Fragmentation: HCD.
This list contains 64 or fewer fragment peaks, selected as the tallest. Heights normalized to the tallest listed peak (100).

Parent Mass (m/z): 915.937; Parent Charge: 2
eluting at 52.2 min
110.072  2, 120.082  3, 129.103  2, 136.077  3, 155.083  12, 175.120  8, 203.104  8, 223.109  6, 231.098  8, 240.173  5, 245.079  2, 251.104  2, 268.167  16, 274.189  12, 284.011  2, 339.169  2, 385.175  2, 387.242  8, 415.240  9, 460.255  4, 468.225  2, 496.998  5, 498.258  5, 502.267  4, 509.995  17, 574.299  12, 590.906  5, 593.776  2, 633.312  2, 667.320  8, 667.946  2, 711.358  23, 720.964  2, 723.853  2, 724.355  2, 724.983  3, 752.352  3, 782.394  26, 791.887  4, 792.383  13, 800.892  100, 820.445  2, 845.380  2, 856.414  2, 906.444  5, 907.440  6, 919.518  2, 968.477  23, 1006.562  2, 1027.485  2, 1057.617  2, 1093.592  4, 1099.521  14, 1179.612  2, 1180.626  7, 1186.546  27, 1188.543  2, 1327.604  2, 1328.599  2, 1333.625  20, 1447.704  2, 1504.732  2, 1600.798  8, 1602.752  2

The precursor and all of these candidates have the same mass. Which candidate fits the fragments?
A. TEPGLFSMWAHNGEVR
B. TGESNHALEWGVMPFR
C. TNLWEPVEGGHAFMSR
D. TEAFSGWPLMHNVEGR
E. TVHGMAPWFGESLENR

Selected: A, TEPGLFSMWAHNGEVR. Counting the matched b and y ions gives 18 for A, 1 for B, 1 for C, 7 for D and 2 for E.

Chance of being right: 0.99
Peak identities:
  175.120 y1
  274.189 y2
  460.255 y4
  574.299 y5
  711.358 y6
  782.394 y7
  968.477 y8
  1099.521 y9
  1186.546 y10
  593.776 y10(2+)
  1333.625 y11
  667.320 y11(2+)
  723.853 y12(2+)
  1600.798 y14
  800.892 y14(2+)
  231.098 b2
  385.175 b4
  498.258 b5
  791.887 y14-18(2+)
  792.383 y14-17(2+)
  856.414 y15-18(2+)
  845.380 b8-18
  203.104 a2
  907.440 precursor-17(2+)
  155.083 internal PG
  268.167 internal PGL
  415.240 internal PGLF
  502.267 internal PGLFS
  633.312 internal PGLFSM
  110.072 immonium H
  120.082 immonium F
  724.355 y12(2+) 13C